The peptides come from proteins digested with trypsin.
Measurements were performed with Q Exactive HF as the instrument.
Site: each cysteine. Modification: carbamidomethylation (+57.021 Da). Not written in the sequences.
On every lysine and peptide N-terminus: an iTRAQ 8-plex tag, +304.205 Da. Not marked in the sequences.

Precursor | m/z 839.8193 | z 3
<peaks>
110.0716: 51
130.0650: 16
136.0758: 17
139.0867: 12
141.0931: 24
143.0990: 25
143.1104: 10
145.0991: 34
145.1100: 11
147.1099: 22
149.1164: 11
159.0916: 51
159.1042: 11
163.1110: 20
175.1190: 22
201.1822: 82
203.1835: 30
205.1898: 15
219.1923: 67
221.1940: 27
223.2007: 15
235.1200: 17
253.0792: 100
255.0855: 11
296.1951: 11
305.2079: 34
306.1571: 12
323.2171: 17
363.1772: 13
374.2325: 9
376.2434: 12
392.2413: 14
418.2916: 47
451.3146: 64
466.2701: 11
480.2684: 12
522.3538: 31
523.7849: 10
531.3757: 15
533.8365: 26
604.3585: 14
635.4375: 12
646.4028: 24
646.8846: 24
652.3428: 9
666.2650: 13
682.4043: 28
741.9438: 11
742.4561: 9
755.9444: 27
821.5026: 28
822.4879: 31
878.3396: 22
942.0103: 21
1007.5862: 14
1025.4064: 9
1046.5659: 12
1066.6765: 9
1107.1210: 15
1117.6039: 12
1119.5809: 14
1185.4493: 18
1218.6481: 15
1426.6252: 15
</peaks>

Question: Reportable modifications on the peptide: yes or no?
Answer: Nope.

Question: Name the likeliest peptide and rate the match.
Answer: SIKEPEAFWGEIAK
Reliability: firm
Alternatives: nothing close

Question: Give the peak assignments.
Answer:
m/z 451.3146: y1
m/z 522.3538: y2
m/z 635.4375: y3
m/z 821.5026: y5
m/z 1007.5862: y6
m/z 392.2413: b1
m/z 1066.6765: b4
m/z 533.8365: b4^2
m/z 646.8846: b6^2
m/z 682.4043: b7^2
m/z 755.9444: b8^2
m/z 942.0103: b11^2
m/z 374.2325: y4-17^2
m/z 159.0916: Imm-W

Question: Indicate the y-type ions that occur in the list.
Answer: y1, y2, y3, y5 and y6.

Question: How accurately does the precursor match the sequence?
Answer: Theoretical m/z 839.8208; mass error -1.8 ppm.

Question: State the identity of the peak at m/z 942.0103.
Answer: m/z 942.0103 is b11^2: the first 11 residues (SIKEPEAFWGE), charge 2+.